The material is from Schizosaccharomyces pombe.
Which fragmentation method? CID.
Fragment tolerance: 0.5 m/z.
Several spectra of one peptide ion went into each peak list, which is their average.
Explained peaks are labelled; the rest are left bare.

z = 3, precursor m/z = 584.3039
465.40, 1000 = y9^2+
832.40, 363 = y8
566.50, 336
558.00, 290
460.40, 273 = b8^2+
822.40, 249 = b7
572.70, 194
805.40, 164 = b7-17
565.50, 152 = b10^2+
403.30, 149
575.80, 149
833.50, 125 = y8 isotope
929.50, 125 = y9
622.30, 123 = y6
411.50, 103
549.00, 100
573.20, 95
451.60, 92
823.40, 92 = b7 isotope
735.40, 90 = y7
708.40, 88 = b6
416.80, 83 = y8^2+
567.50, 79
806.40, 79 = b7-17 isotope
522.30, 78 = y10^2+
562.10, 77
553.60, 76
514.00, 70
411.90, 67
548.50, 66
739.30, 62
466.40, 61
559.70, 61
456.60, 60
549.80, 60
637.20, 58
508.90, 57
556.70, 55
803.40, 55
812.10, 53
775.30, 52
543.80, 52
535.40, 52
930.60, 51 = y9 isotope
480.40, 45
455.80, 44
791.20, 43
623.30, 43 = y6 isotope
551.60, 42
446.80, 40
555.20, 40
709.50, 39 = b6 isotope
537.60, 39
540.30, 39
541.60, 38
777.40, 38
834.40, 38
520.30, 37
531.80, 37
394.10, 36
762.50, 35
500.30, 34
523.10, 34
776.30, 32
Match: KVDHVENPPLSTESAK (prob. 0.99)
Modifications: none; Molecular formula: C75H123N21O27